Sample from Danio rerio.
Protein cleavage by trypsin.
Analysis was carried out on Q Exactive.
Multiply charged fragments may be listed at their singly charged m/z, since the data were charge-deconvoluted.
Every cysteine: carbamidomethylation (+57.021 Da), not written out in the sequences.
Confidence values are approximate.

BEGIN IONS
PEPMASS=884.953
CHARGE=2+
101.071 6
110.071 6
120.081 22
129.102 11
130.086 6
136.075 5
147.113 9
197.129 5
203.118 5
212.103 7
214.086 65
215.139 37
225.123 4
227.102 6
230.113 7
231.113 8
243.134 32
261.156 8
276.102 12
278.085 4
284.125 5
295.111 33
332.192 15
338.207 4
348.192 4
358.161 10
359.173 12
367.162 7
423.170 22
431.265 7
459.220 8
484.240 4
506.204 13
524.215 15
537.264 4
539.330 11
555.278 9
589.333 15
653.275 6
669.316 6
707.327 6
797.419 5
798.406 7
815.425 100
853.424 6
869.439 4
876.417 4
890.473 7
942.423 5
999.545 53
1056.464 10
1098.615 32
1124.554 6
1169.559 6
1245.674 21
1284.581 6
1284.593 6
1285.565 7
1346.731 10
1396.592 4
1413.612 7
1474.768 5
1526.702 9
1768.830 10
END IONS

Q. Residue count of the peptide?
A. 16 residues in total.

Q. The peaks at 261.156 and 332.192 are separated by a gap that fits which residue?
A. A difference of 71.036 is observed; it matches alanine (A), residue mass 71.037.

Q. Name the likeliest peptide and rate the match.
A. FM[Oxidation]QTFVLAPEGTVANK, probability 99%

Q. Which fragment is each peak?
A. 101.071 Q immonium | 120.081 F immonium | 129.102 y1-H2O | 130.086 y1-NH3 | 147.113 y1 | 212.103 int QT-H2O | 227.102 int PE | 230.113 int QT | 231.113 b2-CH4SO | 261.156 y2 | 276.102 int M[Oxidation]Q | 284.125 int PEG | 295.111 b2 | 332.192 y3 | 348.192 int TFV | 359.173 b3-CH4SO | 423.170 b3 | 431.265 y4 | 484.240 int PEGTV | 506.204 b4-H2O | 524.215 b4 | 555.278 int PEGTVA | 589.333 y6 | 653.275 b5-H2O | 797.419 y8-H2O | 798.406 y8-NH3 | 815.425 y8 | 869.439 y9-NH3 | 890.473 b8-CH4SO | 999.545 y10 | 1098.615 y11 | 1245.674 y12 | 1346.731 y13

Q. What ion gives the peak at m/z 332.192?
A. The annotation at m/z 332.192 is y3, which stands for the last 3 residues (ANK), charge 1+.

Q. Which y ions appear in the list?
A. y1, y2, y3, y4, y6, y8, y10, y11, y12 and y13.